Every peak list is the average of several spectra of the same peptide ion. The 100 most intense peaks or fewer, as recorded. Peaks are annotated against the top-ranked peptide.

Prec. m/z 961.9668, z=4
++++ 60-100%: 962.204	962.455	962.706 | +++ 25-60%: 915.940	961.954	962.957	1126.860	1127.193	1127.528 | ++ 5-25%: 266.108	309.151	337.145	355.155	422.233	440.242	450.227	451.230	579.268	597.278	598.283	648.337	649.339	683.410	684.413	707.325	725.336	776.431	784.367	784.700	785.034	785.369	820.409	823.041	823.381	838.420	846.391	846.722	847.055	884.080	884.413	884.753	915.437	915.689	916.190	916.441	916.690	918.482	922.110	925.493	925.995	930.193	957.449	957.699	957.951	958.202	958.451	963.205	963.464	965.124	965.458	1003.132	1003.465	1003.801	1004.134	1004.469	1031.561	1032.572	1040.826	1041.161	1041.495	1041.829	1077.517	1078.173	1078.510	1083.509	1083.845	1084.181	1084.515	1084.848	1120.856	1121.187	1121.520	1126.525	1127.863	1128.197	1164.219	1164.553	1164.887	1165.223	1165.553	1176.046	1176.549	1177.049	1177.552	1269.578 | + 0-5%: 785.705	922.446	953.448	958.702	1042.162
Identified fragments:
b3-18 266.108
b4-18 337.145
b4 355.155
b5-18 450.227
b5-18 13C 451.230
b6-18 579.268
b6 597.278
b6 13C 598.283
y5 648.337
y5 13C 649.339
b7-18 707.325
b7 725.336
y6 776.431
y21^3+ 784.367
y21^3+ 13C 784.700
y21^3+ 13C2 785.034
y21^3+ 13C3 785.369
b8-18 820.409
b8 838.420
y23^3+ 846.391
y23^3+ 13C 846.722
y23^3+ 13C2 847.055
y24^3+ 884.080
y24^3+ 13C 884.413
y24^3+ 13C2 884.753
y33^4+ 915.437
y33^4+ 13C 915.689
y33^4+ 13C2 915.940
y33^4+ 13C3 916.190
b9 953.448
b18^2+ 957.449
parent-17^4+ 957.699
parent-17^4+ 13C 957.951
parent-17^4+ 13C2 958.202
parent-17^4+ 13C3 958.451
parent^4+ 961.954
parent^4+ 13C 962.204
parent^4+ 13C2 962.455
parent^4+ 13C3 962.706
y27^3+ 1003.132
y27^3+ 13C 1003.465
y27^3+ 13C2 1003.801
y27^3+ 13C3 1004.134
y28^3+ 1040.826
y28^3+ 13C 1041.161
y28^3+ 13C2 1041.495
y28^3+ 13C3 1041.829
y9 1077.517
y9 13C 1078.510
y29^3+ 1083.509
y29^3+ 13C 1083.845
y29^3+ 13C2 1084.181
y29^3+ 13C3 1084.515
y30^3+ 1126.525
y30^3+ 13C 1126.860
y30^3+ 13C2 1127.193
y30^3+ 13C3 1127.528
y31^3+ 1164.219
y31^3+ 13C 1164.553
y31^3+ 13C2 1164.887
y31^3+ 13C3 1165.223
y21^2+ 1176.046
y21^2+ 13C 1176.549
y21^2+ 13C2 1177.049
y21^2+ 13C3 1177.552
Rank 1: EGPALEQLDELLADPANHGAFDFAFVDADKPNYVR (confidence 0.90)
Formula: C173H254N44O56 | Bonds covered: 14 of 34 | Order taken from the database: E1-G2, P3-A4, E10-L11, A13-D14, P15-H18, G19-V26, D27-D29, P31-R35

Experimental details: Sampled organism(s): Zea mays. The technique used to fragment the peptides was CID.